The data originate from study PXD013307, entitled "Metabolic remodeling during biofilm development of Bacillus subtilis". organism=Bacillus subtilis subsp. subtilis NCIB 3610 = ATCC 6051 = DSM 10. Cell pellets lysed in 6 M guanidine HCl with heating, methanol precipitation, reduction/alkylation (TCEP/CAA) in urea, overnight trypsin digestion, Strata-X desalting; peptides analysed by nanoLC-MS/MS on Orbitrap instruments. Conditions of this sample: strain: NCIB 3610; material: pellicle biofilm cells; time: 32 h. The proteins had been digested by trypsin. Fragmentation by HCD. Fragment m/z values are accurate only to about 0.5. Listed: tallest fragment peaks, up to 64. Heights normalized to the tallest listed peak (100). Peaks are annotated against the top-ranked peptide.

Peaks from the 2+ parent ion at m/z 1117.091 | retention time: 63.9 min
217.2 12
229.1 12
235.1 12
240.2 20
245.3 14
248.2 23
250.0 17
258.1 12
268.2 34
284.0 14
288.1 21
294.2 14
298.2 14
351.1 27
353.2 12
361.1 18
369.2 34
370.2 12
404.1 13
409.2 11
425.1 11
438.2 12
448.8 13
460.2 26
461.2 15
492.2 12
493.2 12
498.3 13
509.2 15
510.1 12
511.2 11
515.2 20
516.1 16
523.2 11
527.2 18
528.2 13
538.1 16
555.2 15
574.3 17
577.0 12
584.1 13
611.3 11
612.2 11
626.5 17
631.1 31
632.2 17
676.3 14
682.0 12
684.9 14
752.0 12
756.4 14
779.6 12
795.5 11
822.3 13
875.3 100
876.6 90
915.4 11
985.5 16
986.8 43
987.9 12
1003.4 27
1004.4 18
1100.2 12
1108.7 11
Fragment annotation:
248.2,y2
361.1,y3
460.2,y4
574.3,y5
631.1,y6
875.3,y8
268.2,b3
369.2,b4
555.2,b5
250.0,b3-H2O
351.1,b4-H2O
822.3,b8-H2O
240.2,a3
527.2,a5
985.5,b9-H2O or y9-H2O
1003.4,b9 or y9
370.2,b4 13C
Suggested sequence: GPITWGDLYNIQPFGNVLTK
Estimated probability: 0.99
Chemical formula: C105H157N25O29
Calculated monoisotopic mass: 2232.1579 Da
Share of listed intensity explained: 38%
Backbone bonds with an ion: 9 of 19
Source protein: Endonuclease YhcR (yhcR, P54602)
Species: Bacillus subtilis
Precursor neutral mass: 2232.167 Da
Order not fixed by the main ion series: G1-I3, G6-Q12, P13-F14, T19-K20